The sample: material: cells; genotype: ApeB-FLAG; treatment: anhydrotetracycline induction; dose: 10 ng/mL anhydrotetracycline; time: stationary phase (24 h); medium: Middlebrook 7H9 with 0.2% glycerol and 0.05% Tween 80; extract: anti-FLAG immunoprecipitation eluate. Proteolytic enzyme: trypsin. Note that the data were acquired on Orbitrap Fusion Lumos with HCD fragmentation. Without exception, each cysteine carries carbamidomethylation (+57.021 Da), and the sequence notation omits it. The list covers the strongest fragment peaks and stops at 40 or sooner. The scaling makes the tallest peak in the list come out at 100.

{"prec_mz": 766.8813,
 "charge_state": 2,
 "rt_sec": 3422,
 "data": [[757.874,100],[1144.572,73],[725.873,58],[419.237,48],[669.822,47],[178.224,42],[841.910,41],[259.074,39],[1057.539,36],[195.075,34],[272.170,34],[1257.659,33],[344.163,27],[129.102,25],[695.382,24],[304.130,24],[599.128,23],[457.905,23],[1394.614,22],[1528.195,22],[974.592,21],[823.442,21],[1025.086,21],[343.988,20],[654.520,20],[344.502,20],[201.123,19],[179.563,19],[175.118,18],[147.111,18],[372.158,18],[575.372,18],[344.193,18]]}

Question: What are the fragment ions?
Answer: y1 at 175.118 | y2 at 272.170 | y3 at 419.237 | y5 at 695.382 | y6 at 823.442 | y8 at 1057.539 | y9 at 1144.572 | y10 at 1257.659 | b2-NH3 at 259.074 | b3-NH3 at 372.158 | p-H2O 2+ at 757.874 | int(IS) at 201.123

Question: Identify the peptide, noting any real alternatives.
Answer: QM(ox)ISSFQYLFPR (prob. 99%)